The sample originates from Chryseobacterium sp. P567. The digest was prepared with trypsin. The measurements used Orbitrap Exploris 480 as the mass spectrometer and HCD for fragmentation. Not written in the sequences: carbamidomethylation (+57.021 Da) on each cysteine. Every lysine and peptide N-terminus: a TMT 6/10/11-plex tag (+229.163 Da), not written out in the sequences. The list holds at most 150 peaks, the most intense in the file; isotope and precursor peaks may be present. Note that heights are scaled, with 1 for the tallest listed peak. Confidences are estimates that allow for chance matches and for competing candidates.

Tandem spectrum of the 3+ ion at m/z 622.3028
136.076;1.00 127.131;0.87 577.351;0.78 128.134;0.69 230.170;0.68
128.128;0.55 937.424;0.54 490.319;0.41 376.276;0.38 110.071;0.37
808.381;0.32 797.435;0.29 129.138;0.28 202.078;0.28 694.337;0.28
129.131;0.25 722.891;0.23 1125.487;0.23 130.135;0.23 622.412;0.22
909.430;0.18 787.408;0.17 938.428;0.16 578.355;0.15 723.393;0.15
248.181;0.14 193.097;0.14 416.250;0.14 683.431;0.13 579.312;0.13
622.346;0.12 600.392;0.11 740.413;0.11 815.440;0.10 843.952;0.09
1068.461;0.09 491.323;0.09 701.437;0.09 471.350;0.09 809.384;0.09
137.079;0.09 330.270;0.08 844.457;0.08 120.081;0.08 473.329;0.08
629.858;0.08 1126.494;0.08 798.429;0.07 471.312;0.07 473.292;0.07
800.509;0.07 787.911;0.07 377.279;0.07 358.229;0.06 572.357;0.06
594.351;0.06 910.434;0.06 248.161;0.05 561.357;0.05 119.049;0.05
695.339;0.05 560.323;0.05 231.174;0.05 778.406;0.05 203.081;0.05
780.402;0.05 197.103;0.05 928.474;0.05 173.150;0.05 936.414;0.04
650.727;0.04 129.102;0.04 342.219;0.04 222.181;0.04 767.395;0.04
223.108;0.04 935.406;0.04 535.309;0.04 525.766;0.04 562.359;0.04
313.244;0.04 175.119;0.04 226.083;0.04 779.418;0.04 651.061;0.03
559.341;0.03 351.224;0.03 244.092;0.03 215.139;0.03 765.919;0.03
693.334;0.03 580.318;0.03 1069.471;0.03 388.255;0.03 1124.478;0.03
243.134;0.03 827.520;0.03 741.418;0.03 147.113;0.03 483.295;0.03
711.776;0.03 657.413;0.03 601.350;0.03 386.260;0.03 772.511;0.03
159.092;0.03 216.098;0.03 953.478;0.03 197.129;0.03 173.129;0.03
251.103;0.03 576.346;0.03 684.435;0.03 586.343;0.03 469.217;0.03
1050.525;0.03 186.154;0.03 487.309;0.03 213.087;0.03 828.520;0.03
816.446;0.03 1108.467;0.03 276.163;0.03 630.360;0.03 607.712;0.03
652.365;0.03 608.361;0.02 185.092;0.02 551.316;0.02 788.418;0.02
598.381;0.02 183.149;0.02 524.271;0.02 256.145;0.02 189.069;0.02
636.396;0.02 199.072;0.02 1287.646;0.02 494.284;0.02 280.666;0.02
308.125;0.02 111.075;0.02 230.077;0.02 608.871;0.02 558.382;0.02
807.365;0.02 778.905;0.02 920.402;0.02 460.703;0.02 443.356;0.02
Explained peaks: 376.276 [y1] | 490.319 [y2] | 577.351 [y3] | 740.413 [y4] | 797.435 [y5] | 928.474 [y6] | 416.250 [b1] | 579.312 [b2] | 694.337 [b3] | 808.381 [b4] | 937.424 [b5] | 1068.461 [b6] | 1125.487 [b7] | 473.292 [y2-17] | 559.341 [y3-18] | 560.323 [y3-17] | 280.666 [y3-17^2] | 780.402 [y5-17] | 920.402 [b5-17] | 1108.467 [b7-17] | 388.255 [a1] | 551.316 [a2] | 909.430 [a5] | 189.069 [MG internal] | 216.098 [NE-28 internal] | 223.108 [YS-28 internal] | 226.083 [NE-18 internal] | 230.077 [DN internal] | 244.092 [NE internal] | 251.103 [YS internal] | 308.125 [GYS internal] | 136.076 [imm(Y)] | 159.092 [imm(W)] | 230.170 [cleaved tag] | 127.131 [tag reporter] | 128.128 [tag reporter] | 128.134 [tag reporter] | 129.131 [tag reporter] | 129.138 [tag reporter] | 130.135 [tag reporter] | 137.079 [imm(Y) iso1] | 231.174 [cleaved tag iso1] | 377.279 [y1 iso1] | 491.323 [y2 iso1] | 578.355 [y3 iso1] | 580.318 [b2 iso1] | 695.339 [b3 iso1] | 741.418 [y4 iso1] | 809.384 [b4 iso1] | 910.434 [a5 iso1] | 938.428 [b5 iso1] | 1069.471 [b6 iso1] | 1126.494 [b7 iso1]
Likeliest peptide: WYDNEMGYSNK
How sure: 99%
Formula: C78[13C]8H123N17[15N]2O25S
Explained intensity: 64%
Cleavages seen: 10 of 10
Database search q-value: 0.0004